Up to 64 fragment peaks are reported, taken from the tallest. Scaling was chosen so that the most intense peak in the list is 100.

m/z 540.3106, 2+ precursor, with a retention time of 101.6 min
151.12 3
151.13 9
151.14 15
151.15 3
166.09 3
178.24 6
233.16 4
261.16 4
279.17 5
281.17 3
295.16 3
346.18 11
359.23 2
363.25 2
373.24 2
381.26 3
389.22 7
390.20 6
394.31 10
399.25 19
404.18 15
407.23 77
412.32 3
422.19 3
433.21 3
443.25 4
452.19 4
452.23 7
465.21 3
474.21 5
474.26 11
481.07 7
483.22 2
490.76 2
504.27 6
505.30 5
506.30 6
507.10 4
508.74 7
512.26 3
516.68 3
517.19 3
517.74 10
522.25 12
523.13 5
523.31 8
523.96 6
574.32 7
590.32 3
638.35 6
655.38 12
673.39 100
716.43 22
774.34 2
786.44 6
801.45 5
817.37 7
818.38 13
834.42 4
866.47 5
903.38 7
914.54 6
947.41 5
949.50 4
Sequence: YSIPLVQLF, 99%
Mods: none
Formula: C54H82N10O13
Precursor mass error: +0.3 ppm
Intensity explained: 49%
Cleavages seen: 5 of 8
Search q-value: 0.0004
Source protein: E3 ubiquitin-protein ligase listerin (LTN1, O94822)
Order taken from the database: Y1-I3, P4-L5
Assigned peaks: y1 (166.09) | y2-H2O (261.16) | y2 (279.17) | b3-H2O (346.18) | y3-H2O (389.22) | y3-NH3 (390.20) | y3 (407.23) | y4 (506.30) | b5 (574.32) | b6-H2O (655.38) | b6 (673.39) | y6 (716.43) | b7 (801.45) | b8 (914.54)

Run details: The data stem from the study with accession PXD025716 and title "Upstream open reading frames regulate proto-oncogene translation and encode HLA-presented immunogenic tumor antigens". The analysed material came from Homo sapiens. Sample conditions: material: CD34-enriched hematopoietic progenitor cells from mobilized blood; clinical group: benign (no hematological malignancy); extract: HLA class I peptides (W6/32 immunoaffinity); method: nano-LC-MS/MS, Orbitrap Fusion Lumos, CID, positive. No protease was added before measurement. These are CID spectra.